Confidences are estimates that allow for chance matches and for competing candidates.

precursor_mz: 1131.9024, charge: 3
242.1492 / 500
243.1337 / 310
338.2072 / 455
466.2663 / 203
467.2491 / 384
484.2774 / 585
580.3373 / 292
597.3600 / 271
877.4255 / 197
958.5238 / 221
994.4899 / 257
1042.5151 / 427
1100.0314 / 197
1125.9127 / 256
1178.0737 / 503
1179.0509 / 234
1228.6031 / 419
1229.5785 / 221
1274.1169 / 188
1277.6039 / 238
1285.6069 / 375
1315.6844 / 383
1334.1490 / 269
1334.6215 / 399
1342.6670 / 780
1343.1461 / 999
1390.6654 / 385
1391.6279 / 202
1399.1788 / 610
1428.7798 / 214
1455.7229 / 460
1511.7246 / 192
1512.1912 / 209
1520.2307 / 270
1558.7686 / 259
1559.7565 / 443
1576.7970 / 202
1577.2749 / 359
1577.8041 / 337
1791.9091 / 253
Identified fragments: y24++ = 1399.1788, b4 = 484.2774, y20++ = 1178.0737, b2 = 242.1492, y25++ = 1455.7229, b3-NH3 = 338.2072, y17++ = 1042.5151, y21++ = 1228.6031, y24-NH3++ = 1390.6654, b4-NH3 = 467.2491, y11 = 1315.6844, y22++ = 1285.6069, LE internal = 243.1337, b5-NH3 = 580.3373, b5 = 597.3600, y26++ = 1520.2307, b27-H2O++ = 1558.7686, parent-H2O+++ = 1125.9127, y15 = 1791.9091, y8 = 958.5238, y12 = 1428.7798, b4-H2O = 466.2663, y27++ = 1576.7970, y18++ = 1100.0314, y26-NH3++ = 1511.7246
Assignment: QILEILNNTGVDYETFDILEDEEVRQGLK 90%
PTMs: none
Chemical formula: C149H237N37O53
Monoisotopic mass: 3392.6987 Da
Precursor mass error: -3.9 ppm
Bonds covered: 13 of 28
From protein: Glutaredoxin-3 (Glrx3, A0A8C2MFP7)
Position in protein: 268-296
Taxon: Cricetulus griseus
Precursor neutral mass: 3392.685 Da

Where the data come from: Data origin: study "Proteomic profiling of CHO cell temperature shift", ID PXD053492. The sample comes from Cricetulus griseus. The sample: strain: CHO-K1 (monoclonal antibody producing); material: cells; medium: SFM-II; treatment: temperature shift to 31 °C. The proteins underwent trypsin digestion. Instrument = Orbitrap Eclipse; fragmentation = HCD.